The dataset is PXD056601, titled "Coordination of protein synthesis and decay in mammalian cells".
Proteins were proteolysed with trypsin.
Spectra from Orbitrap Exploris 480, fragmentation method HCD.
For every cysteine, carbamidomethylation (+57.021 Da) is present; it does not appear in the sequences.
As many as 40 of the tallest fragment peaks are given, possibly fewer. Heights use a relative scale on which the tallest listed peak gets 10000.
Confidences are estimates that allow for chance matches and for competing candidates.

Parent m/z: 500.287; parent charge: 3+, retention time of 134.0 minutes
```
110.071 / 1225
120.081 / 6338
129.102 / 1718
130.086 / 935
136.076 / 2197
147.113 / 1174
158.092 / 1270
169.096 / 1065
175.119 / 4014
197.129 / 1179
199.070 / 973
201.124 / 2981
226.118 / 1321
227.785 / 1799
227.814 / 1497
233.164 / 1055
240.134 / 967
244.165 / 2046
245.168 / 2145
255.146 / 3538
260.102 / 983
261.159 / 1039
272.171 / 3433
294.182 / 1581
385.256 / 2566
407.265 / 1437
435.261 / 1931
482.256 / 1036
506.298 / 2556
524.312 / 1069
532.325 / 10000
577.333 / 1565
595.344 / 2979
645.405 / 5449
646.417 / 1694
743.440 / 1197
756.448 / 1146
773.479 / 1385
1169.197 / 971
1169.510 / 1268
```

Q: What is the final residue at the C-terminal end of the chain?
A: Arginine (R)

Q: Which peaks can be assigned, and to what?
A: [(175.119, "y1 +R"), (272.171, "y2 +P"), (385.256, "y3 +L"), (532.325, "y4 +F"), (645.405, "y5 +I"), (524.312, "b5"), (595.344, "b6 +A"), (158.092, "y1-NH3"), (255.146, "y2-NH3"), (756.448, "y6-NH3"), (435.261, "b4-H2O"), (506.298, "b5-H2O"), (577.333, "b6-H2O"), (233.164, "IF-CO internal"), (261.159, "IF internal"), (120.081, "imm F")]

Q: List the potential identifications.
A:
1) EPLLAAMQIFLPR (0.99)